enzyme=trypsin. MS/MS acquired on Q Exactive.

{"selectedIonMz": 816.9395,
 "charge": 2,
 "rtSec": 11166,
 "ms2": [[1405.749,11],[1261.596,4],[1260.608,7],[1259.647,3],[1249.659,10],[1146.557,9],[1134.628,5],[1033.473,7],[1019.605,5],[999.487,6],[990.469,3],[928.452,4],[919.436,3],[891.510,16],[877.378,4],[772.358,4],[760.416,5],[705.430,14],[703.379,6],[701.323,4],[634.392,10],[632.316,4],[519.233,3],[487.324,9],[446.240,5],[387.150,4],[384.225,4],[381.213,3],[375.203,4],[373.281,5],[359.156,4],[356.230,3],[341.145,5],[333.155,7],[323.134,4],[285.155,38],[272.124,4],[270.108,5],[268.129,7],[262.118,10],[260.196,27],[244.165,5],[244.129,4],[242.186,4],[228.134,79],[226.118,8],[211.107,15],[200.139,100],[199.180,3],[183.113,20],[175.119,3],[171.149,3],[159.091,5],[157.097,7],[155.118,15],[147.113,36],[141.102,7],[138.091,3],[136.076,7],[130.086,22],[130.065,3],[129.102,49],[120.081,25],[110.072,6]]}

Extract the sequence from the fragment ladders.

The precursor is at m/z 816.9395, its charge is 2+, and its neutral mass is 1631.864 Da.

y ions in order from the C-terminus, measured from water plus a proton (19.018):
y1 147.113: +128.095 = K
y2 260.196: +113.083 = L/I
y3 373.281: +113.085 = L/I
y4 487.324: +114.043 = N
y5 634.392: +147.068 = F
y6 705.430: +71.038 = A
y7 891.510: +186.080 = W
y8 1019.605: +128.095 = K
y9 1134.628: +115.023 = D
y10 1249.659: +115.031 = D
y 1405.749: +156.090 = tentatively R, or G + V, order unknown
Delta (MH+ - last y): 227.12 = tentatively A + R, or L/I + N, or Q + V, order unknown

Stepping through the b ions from the N-terminus, beginning from a proton (1.007):
b2 228.134: +227.127 = tentatively A + R, or L/I + N, or Q + V, order unknown
b3 285.155: +57.021 = G
b4 384.225: +99.070 = V
b 928.452: +544.227 = a gap that this step does not resolve
b 999.487: +71.035 = A
b 1146.557: +147.070 = F
b 1260.608: +114.051 = N
Whole peptide (MH+, less water) minus the last b ion: 354.25 = a gap that this step does not resolve

What the steps support is (227.127 Da)GVDDKWAFNLLK; they leave the rest open. L is written for L/I.

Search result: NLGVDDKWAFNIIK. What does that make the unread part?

227.127 Da is NL, whose residues add up to 227.127.
Total: 1631.867 Da calculated, 1631.864 Da from the precursor.

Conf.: firm
Assignments: 120.081: imm(F); 129.102: y1-H2O; 130.086: y1-NH3; 147.113: y1; 157.097: internal GV; 159.091: imm(W); 200.139: a2; 211.107: b2-NH3; 228.134: b2; 242.186: y2-H2O; 244.129: internal DK; 260.196: y2; 262.118: internal FN; 268.129: b3-NH3; 272.124: internal GVD; 285.155: b3; 333.155: internal AFN; 356.230: a4; 359.156: internal DDK; 373.281: y3; 375.203: internal FNI; 384.225: b4; 387.150: internal GVDD; 446.240: internal AFNI; 487.324: y4; 519.233: internal WAFN; 634.392: y5; 703.379: y12^2+; 705.430: y6; 891.510: y7; 928.452: b8; 999.487: b9; 1019.605: y8; 1134.628: y9; 1146.557: b10; 1249.659: y10; 1260.608: b11; 1405.749: y12